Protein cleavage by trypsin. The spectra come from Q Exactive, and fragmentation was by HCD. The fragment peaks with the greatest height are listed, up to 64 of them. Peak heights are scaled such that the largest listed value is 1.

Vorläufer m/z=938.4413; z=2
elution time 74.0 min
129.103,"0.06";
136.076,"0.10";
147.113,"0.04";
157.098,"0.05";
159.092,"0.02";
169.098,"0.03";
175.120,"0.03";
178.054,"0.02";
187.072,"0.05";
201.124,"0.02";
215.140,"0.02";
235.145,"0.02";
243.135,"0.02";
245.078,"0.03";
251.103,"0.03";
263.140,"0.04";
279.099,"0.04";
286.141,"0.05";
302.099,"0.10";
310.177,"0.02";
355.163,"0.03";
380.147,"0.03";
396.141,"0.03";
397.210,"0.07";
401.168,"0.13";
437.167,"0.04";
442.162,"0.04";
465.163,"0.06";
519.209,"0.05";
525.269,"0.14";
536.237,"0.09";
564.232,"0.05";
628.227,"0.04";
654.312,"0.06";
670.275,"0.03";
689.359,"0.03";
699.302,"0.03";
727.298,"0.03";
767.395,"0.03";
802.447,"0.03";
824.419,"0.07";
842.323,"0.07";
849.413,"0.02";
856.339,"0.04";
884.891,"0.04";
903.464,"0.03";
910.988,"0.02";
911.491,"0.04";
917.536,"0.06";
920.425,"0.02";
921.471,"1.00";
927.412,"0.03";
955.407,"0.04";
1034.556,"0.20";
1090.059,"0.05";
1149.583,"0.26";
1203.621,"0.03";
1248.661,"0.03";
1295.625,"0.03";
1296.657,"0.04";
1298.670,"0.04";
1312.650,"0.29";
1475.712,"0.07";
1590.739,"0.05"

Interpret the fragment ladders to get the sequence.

The precursor appears at m/z 938.4413 with charge 2+; its neutral mass is 1874.868 Da.

The y series goes from the C-terminus, and its starting value is water plus a proton (19.018):
y1 147.113: +128.095 = K
y2 310.177: +163.064 = Y
y3 397.210: +87.033 = S
y? 525.269: +128.059 = a gap, perhaps Q, or A + G
y? 654.312: +129.043 = E
y? 767.395: +113.083 = L/I
y? 824.419: +57.024 = G
y? 921.471: +97.052 = P
y? 1034.556: +113.085 = L/I
y? 1149.583: +115.027 = D
y? 1312.650: +163.067 = Y
y? 1475.712: +163.062 = Y
y? 1590.739: +115.027 = D
MH+ minus the last y ion: 285.14 = a gap, perhaps E + R, or V + W

b ladder (N-terminus first), start = proton (1.007):
b? 157.098: +156.091 = a gap, perhaps R, or G + V
b? 286.141: +129.043 = E
b? 401.168: +115.027 = D
b? 564.232: +163.064 = Y
b? 727.298: +163.066 = Y
b? 842.323: +115.025 = D
b? 955.407: +113.084 = L/I

Together the steps give <156.091>EDYYDLPGLE<128.059>SYK, with each open stretch written as its mass. Read L as L or I.

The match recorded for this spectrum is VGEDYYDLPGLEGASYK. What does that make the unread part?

VG weighs 156.090, for the gap of 156.091.
GA weighs 128.059, for the gap of 128.059.
Peptide mass: 1874.857 Da (calculated).

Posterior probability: 99%
Explained peaks:
147.11 → y1
310.18 → y2
397.21 → y3
525.27 → y5
654.31 → y6
767.40 → y7
824.42 → y8
921.47 → y9
1034.56 → y10
1149.58 → y11
1312.65 → y12
1475.71 → y13
1590.74 → y14
157.10 → b2
286.14 → b3
401.17 → b4
564.23 → b5
727.30 → b6
842.32 → b7
955.41 → b8
903.46 → y9-H2O
1295.63 → y12-NH3
129.10 → a2
536.24 → a5
699.30 → a6
927.41 → a8
187.07 → int. GE
215.14 → int. LE-CO
243.14 → int. LE
245.08 → int. ED
251.10 → int. SY
279.10 → int. DY
302.10 → int. GED
442.16 → int. DYY
465.16 → int. GEDY
136.08 → imm Y